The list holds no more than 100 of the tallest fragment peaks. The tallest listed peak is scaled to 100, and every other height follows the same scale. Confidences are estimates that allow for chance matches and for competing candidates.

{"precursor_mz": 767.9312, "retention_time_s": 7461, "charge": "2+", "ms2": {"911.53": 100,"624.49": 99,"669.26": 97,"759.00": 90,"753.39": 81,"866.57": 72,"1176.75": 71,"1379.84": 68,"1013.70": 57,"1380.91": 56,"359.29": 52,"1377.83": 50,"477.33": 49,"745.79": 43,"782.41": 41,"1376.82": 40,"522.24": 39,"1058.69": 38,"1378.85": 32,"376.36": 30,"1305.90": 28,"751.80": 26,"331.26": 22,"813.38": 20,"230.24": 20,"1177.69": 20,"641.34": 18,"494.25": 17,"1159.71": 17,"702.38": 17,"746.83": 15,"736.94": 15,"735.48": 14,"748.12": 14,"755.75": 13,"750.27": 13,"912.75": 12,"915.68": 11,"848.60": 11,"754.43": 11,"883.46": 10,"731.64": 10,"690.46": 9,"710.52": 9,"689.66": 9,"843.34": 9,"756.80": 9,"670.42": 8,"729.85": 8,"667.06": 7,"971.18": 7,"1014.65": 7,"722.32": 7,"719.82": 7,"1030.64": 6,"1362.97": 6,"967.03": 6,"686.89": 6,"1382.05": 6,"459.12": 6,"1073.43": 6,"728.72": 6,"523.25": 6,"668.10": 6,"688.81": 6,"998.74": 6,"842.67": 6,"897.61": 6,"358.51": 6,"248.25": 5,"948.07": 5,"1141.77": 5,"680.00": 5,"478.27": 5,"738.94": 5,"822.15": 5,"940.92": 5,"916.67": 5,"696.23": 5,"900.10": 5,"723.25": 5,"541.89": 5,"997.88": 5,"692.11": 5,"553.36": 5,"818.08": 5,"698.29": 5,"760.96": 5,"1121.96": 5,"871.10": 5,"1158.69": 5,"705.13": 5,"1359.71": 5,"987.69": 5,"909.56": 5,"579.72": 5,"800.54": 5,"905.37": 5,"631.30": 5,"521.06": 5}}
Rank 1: [TMT6plex]-EYFLEFTK[TMT6plex] (99%)
Elemental formula: C69[13C]8H113N11[15N]2O19
Error: -0.4 ppm
What each peak is:
b5 911.53
y3 624.49
b3 669.26
p-18^2 759.00
y4 753.39
y5 866.57
y7 1176.75
y6 1013.70
b1 359.29
y2 477.33
b4 782.41
b2 522.24
b6 1058.69
y1 376.36
a1 331.26
y7 13C 1177.69
a3 641.34
a2 494.25
b7 or y7-17 1159.71
y4-18 735.48
y5-18 848.60
y4 13C 754.43
b3 13C 670.42
y6 13C 1014.65
a6 1030.64
b2 13C 523.25
b7-18 1141.77
y2 13C 478.27
y7-18 1158.69

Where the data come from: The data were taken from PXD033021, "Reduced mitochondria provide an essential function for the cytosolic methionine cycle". The sample was taken from Paratrimastix pyriformis. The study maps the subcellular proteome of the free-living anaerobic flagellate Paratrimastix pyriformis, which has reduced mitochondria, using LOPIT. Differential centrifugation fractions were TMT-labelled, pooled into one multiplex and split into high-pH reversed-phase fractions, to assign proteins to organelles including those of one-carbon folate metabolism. Conditions of this sample: material: cells; tmt channels: differential centrifugation subcellular fractions (LOPIT). The peptides result from digestion with trypsin. The spectra come from Orbitrap Fusion, and fragmentation was by CID. MS2 resolution: low (0.5 m/z tolerance).